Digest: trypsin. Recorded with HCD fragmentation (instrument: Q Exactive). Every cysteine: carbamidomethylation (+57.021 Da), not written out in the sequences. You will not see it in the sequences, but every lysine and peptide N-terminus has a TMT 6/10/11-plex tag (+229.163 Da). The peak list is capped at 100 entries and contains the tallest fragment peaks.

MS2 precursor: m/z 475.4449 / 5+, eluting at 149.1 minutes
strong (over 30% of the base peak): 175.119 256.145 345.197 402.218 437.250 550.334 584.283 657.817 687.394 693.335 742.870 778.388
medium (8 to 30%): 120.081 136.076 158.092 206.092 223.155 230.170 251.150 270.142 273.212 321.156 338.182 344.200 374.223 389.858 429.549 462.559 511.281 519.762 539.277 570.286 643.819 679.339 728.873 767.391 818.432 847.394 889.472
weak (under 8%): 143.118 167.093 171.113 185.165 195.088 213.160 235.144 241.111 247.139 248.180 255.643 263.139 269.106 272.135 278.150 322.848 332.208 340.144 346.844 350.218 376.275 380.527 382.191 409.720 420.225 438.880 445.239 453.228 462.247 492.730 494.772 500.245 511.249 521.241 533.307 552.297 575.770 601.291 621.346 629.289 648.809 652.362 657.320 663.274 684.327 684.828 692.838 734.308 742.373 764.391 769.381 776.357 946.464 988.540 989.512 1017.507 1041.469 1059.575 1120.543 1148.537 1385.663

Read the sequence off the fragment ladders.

Given a precursor m/z of 475.4449 and a charge of 5+, the neutral mass equals 2372.188 Da.

Reading from the C-terminal end, the y series starts at water plus a proton (19.018):
y1 175.119: +156.101 = R
y2 338.182: +163.063 = Y
y3 437.250: +99.068 = V
y4 550.334: +113.084 = L/I
y5 687.394: +137.060 = H
y6 818.432: +131.038 = M
y7 889.472: +71.040 = A
y8 988.540: +99.068 = V
y9 1059.575: +71.035 = A
Whole peptide (MH+) minus the last y ion: 1313.62 = a gap that this step does not resolve

Take a proton (1.007) as the start and read the b series from the N-terminus:
b1 345.197: +344.190 = D with the terminal +229.16
b2 402.218: +57.021 = G
b3 539.277: +137.059 = H
b4 652.362: +113.085 = L/I
b5 767.391: +115.029 = D
b ion 1385.663: +618.272 = a gap that this step does not resolve

From b 767.391, y 1059.575 and the neutral mass: 547.24 = a gap that this step does not resolve

From these steps alone: DGHLD{547.24}AVAMHLVYR. I and L are not distinguished.

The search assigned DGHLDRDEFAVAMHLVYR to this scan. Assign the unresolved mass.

547.24 = RDEF (calculated 547.239)
Calculated mass 2372.190 Da; observed 2372.188 Da.

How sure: confident
Peak annotations: 120.081 -> imm F; 136.076 -> imm Y; 143.118 -> internal-AV-CO; 158.092 -> y1-NH3; 167.093 -> internal-GH-CO; 171.113 -> internal-AV; 175.119 -> y1; 185.165 -> internal-LV-CO; 195.088 -> internal-GH; 213.160 -> internal-LV; 223.155 -> internal-HL-CO; 230.170 -> whole tag; 235.144 -> internal-VY-CO; 241.111 -> internal-MH-CO; 251.150 -> internal-HL; 263.139 -> internal-VY; 269.106 -> internal-MH; 270.142 -> b3++; 272.135 -> internal-DR; 321.156 -> y2-NH3; 338.182 -> y2; 340.144 -> internal-AMH; 344.200 -> y5++; 345.197 -> b1; 346.844 -> b7+++; 350.218 -> internal-HLV; 374.223 -> a2; 382.191 -> internal-MHL; 389.858 -> b8+++; 402.218 -> b2; 409.720 -> y6++; 420.225 -> y3-NH3; 437.250 -> y3; 438.880 -> b9+++; 445.239 -> y7++; 453.228 -> internal-AMHL; 462.247 -> b6++; 462.559 -> b10+++; 494.772 -> y8++; 500.245 -> internal-LDRD; 511.249 -> b7-NH3++; 511.281 -> a3; 519.762 -> b7++; 533.307 -> y4-NH3; 539.277 -> b3; 550.334 -> y4; 575.770 -> b8-NH3++; 584.283 -> b8++; 648.809 -> b9-H2O++; 652.362 -> b4; 657.817 -> b9++; 679.339 -> b16+++; 684.327 -> b10-H2O++; 684.828 -> b10-NH3++; 687.394 -> y5; 693.335 -> b10++; 742.870 -> b11++; 767.391 -> b5; 769.381 -> b12-H2O++; 778.388 -> b12++; 818.432 -> y6; 889.472 -> y7; 988.540 -> y8; 1059.575 -> y9; 1385.663 -> b10